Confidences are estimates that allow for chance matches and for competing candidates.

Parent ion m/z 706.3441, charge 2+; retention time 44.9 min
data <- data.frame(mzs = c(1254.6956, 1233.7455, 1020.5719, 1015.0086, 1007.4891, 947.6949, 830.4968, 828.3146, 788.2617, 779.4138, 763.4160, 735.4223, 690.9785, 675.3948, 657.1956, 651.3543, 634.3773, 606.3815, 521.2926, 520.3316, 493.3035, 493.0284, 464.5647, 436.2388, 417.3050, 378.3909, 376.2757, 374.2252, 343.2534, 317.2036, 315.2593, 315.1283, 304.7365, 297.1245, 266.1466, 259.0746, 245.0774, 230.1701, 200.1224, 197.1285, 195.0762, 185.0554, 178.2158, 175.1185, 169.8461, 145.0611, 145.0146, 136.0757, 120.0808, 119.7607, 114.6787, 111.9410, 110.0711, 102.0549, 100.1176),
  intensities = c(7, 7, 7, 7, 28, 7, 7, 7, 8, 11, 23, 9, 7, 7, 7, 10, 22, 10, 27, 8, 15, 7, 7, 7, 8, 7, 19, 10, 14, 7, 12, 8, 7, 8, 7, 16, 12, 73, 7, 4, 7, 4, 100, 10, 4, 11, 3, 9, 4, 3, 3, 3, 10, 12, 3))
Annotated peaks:
317.2036 b1 +[TMT6plex]-S
374.2252 b2 +G
521.2926 b3 +F
634.3773 b4 +I
763.4160 b5 +E
1007.4891 b7 +ED
145.0611 y2-H2O
493.3035 a3
606.3815 a4
735.4223 a5
102.0549 immonium E
120.0808 immonium F
230.1701 whole tag
Plausible peptides:
1. [TMT6plex]-SGFIEEDELGS | 0.99
Modified residues: a TMT 6/10/11-plex tag on the N-terminus
Formula: C58[13C]4H95N12[15N]O24
Calculated mass: 1410.6717 Da
Precursor error: +1.3 ppm
Matched intensity: 38%
Bond coverage: 6 of 10
From protein: Parvalbumin alpha (Pvalb, P32848)
Position in protein: 56-66
Observed mass: 1410.674 Da
Cleavage: one end was not made by the enzyme
Order not fixed by the main ion series: E6-D7, E8-S11

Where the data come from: The sample was sourced from Mus musculus. The sample: run type: fraction series; material: tibialis anterior muscle. The digest was prepared with trypsin. Instrument: LTQ Orbitrap Elite (fragmentation by HCD).